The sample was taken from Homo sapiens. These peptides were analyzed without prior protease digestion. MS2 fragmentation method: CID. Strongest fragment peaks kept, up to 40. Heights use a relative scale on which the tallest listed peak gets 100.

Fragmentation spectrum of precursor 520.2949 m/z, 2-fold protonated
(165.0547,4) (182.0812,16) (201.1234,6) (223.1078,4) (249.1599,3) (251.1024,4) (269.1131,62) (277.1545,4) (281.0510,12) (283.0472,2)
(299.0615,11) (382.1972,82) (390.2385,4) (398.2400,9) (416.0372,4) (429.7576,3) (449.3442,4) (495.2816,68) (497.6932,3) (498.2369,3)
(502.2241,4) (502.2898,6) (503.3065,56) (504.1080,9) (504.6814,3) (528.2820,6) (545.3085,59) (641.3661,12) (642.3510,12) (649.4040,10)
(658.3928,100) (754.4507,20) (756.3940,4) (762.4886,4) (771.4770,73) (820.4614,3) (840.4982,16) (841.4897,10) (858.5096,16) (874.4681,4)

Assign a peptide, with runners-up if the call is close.
VALNFIISY
How sure: firm

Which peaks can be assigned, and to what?
182.0812: y1
269.1131: y2
382.1972: y3
495.2816: y4
642.3510: y5
756.3940: y6
398.2400: b4
545.3085: b5
658.3928: b6
771.4770: b7
858.5096: b8
251.1024: y2-18
528.2820: b5-17
641.3661: b6-17
754.4507: b7-17
840.4982: b8-18
841.4897: b8-17
201.1234: int. IS

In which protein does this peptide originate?
Protein Tob1 (TOB1, P50616), residues 7 to 15 (not unique: other genes encoding it, 1).

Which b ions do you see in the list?
b4, b5, b6, b7 and b8.

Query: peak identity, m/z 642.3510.
Ion: y5. m/z: 642.3510. Corresponds to the last 5 residues (FIISY), charge 1+.

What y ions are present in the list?
y1, y2, y3, y4, y5 and y6.